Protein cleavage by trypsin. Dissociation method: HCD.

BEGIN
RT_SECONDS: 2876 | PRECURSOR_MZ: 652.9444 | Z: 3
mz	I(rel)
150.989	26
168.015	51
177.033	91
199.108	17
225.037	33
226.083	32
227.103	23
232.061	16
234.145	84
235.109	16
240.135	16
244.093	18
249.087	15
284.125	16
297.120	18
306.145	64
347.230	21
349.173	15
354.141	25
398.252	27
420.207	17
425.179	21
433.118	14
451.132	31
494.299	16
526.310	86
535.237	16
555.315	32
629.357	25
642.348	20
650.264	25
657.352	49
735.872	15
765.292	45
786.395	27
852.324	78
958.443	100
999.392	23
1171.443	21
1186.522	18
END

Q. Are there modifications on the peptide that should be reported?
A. None to report.

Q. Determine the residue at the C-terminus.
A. Lysine, written K.

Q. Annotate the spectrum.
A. y2 234.145, internal FS 235.109, y3 349.173, b3 398.252, y4 420.207, internal SDDD 433.118, b4 526.310, y5 535.237, a5 629.357, y6 650.264, b5 657.352, y7 765.292, b6 786.395, y8 852.324, b8 958.443, y9 999.392, y11 1171.443

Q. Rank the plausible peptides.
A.
1. RQLQMEGDFSDDDADSK: 90%

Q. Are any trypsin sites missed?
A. The number of missed sites is 1: after R1.